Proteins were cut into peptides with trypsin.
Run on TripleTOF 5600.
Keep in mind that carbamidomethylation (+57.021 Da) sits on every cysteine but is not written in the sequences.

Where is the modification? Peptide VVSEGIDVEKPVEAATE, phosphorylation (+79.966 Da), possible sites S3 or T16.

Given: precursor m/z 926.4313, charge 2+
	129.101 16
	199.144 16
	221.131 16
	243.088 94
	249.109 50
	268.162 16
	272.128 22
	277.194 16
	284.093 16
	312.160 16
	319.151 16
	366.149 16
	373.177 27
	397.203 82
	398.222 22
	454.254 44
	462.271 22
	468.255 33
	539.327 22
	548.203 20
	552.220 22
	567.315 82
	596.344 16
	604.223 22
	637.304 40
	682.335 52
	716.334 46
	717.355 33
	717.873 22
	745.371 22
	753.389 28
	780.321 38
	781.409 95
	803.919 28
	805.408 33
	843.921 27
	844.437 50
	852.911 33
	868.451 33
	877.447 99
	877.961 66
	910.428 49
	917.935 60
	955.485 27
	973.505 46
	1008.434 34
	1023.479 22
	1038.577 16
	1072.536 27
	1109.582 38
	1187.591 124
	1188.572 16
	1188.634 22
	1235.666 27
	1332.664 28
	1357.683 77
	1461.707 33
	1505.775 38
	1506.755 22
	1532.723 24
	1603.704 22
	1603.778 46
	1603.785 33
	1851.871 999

y8 at 844.437, y11 at 1187.591 and y13 at 1357.683 will fit S3 but will not fit T16. The site turns out to be S3: VVS(ph)EGIDVEKPVEAATE.

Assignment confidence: 99%
Interpreted peaks: 199.144 b2 | 249.109 y2 | 268.162 b3-H3PO4 | 272.128 int(EAA) | 366.149 b3 | 373.177 y4-H2O | 397.203 b4-H3PO4 | 567.315 b6-H3PO4 | 682.335 b7-H3PO4 | 716.334 y7 | 717.873 b14-H3PO4(2+) | 753.389 b15-H3PO4(2+) | 780.321 b7 | 781.409 b8-H3PO4 | 803.919 b16-H3PO4(2+) | 844.437 y8 | 852.911 b16(2+) | 877.447 precursor-H3PO4(2+) | 917.935 precursor-NH3(2+) | 955.485 y9-H2O | 1008.434 b9 | 1072.536 y10 | 1187.591 y11 | 1332.664 b12 | 1357.683 y13 | 1461.707 b13 | 1505.775 b15-H3PO4 | 1532.723 b14 | 1603.778 b15 | 1851.871 precursor